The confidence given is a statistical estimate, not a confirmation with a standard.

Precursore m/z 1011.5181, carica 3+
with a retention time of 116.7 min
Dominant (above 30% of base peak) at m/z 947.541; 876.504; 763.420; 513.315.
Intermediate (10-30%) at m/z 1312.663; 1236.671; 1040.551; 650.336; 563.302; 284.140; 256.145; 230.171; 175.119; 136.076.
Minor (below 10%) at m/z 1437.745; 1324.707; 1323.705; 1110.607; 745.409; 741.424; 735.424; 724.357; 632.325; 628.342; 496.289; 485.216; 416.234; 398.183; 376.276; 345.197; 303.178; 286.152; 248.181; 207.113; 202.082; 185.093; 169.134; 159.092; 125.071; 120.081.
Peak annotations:
  175.12 y1
  303.18 y2
  513.32 y4
  628.34 y5
  741.42 y6
  1040.55 y9
  1236.67 y11
  1323.71 y12
  1437.75 y13
  345.20 b1
  416.23 b2
  563.30 b3
  650.34 b4
  763.42 b5
  876.50 b6
  947.54 b7
  1110.61 b8
  1312.66 b10
  286.15 y2-NH3
  496.29 y4-NH3
  632.33 b4-H2O
  745.41 b5-H2O
  735.42 a5
  185.09 internal SP
  202.08 internal NS
  256.15 internal PW-CO
  284.14 internal PW
  398.18 internal PWN
  485.22 internal PWNS
  120.08 imm(F)
  136.08 imm(Y)
  159.09 imm(W)
  230.17 intact tag
  1324.71 y12 iso1
Possible sequences:
* [TMT6plex]-DAFSLLAYSDPWNSPVGNQLDPIQR (0.99)
Elemental formula: C134[13C]4H207N34[15N]O42
Calculated mass: 3031.5242 Da
Explained intensity: 94%
Organism: Homo sapiens
Measured neutral mass: 3031.532 Da

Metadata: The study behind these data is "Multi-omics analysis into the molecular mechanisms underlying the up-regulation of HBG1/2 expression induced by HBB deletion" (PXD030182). The sample was obtained from Homo sapiens. The sample: strain: HUDEP2; material: cells; mixed conditions: wild type and HBB knockout. Cleavage enzyme: trypsin. Instrument: LTQ Orbitrap (fragmentation by HCD).